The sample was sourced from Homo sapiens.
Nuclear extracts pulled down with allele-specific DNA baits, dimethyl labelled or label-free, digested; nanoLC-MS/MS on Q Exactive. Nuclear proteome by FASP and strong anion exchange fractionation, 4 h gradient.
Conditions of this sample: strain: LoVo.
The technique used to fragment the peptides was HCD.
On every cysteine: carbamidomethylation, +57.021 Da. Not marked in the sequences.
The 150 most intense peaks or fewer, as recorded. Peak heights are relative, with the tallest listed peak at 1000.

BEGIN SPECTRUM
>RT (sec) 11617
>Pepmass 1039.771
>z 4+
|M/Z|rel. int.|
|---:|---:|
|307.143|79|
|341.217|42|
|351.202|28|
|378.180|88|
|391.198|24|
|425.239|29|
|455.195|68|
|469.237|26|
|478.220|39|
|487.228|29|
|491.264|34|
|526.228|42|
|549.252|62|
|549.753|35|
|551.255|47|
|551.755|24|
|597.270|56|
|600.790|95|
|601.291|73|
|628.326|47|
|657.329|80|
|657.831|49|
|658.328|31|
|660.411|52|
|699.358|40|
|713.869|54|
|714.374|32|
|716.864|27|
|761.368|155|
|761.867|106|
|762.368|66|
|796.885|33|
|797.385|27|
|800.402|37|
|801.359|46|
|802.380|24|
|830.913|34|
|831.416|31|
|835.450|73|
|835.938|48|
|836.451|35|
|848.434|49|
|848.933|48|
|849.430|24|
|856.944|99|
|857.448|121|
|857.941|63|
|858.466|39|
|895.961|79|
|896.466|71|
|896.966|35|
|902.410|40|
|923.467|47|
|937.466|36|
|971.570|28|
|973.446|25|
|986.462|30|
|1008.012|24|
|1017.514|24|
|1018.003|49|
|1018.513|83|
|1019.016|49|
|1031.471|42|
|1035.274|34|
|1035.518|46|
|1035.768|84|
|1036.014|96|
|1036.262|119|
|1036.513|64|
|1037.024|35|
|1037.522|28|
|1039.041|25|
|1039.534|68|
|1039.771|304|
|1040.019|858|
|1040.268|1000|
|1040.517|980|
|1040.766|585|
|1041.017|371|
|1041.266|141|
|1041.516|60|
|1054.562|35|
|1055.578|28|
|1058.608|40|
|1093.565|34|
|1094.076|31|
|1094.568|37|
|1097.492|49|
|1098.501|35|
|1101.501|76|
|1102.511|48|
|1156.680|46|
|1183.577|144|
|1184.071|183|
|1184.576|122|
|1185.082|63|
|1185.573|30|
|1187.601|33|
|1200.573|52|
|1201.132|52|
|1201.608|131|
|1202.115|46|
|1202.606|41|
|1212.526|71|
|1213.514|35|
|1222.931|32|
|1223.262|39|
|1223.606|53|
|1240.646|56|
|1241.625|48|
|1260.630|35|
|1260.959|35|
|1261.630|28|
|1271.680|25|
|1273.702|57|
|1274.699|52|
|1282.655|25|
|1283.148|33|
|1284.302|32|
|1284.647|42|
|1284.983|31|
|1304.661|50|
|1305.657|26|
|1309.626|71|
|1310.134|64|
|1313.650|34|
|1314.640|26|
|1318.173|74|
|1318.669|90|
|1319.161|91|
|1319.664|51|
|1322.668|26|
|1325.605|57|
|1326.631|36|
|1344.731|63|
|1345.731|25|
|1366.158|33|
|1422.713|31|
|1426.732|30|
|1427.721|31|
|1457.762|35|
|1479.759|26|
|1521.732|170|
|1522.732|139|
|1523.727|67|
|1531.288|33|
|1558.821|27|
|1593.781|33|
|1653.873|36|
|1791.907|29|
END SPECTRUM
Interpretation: PPMEAAGFTAQVIILNHPGQISAGYAPVLDCHTAHIACK (firm)
PTMs: only the fixed ones
Formula: C184H287N51O53S3
Calculated monoisotopic mass: 4155.0492 Da
From protein: Elongation factor 1-alpha 1 (EEF1A1, P68104)
Order not shown by the fragments: P1-E4, G7-F8, L15-N16, P18-I21, S22-G24, P27-V28, C38-K39
Marked peaks:
prec^4 13C2 1040.268
prec^4 13C3 1040.517
prec^4 13C 1040.019
prec^4 1039.771
y22^2 13C 1184.071
y13 1521.732
y13^2 761.368
y22^2 1183.577
y13 13C 1522.732
y22^2 13C2 1184.576
prec-NH3^4 13C3 1036.262
y13^2 13C 761.867
prec-NH3^4 13C2 1036.014
b26^2 13C2 1319.161
b26^2 13C 1318.669
y3 378.180
prec-NH3^4 13C 1035.768
b17^2 895.961
y2 307.143
b11 1101.501
b26^2 1318.173
y10 1212.526
b17^2 13C 896.466
b4 455.195
y13 13C2 1523.727
y13^2 13C2 762.368
y22^2 13C3 1185.082
y9^2 549.252
y11 1325.605
b6 597.270
b24^2 1201.132
b12 1200.573
b26^2 13C3 1319.664
y9 1097.492
b11 13C 1102.511
y5 628.326
prec-NH3^4 1035.518
b8 801.359
int. QVI 341.217
b5 526.228
y6 699.358
b9 902.410
y7 800.402
b21^2 13C2 1094.568
y8 937.466
b16 1653.873
y9^2 13C 549.753
y9 13C 1098.501
b17^2 13C2 896.966
b21^2 1093.565
y4 491.264
b13 1313.650
prec-H2O^4 1035.274
y14^2 796.885
b25^2 13C 1283.148
b21^2 13C 1094.076
b14 1426.732
int. PVLD 425.239
y14^2 13C 797.385
y8^2 469.237
b10 973.446
b25^2 1282.655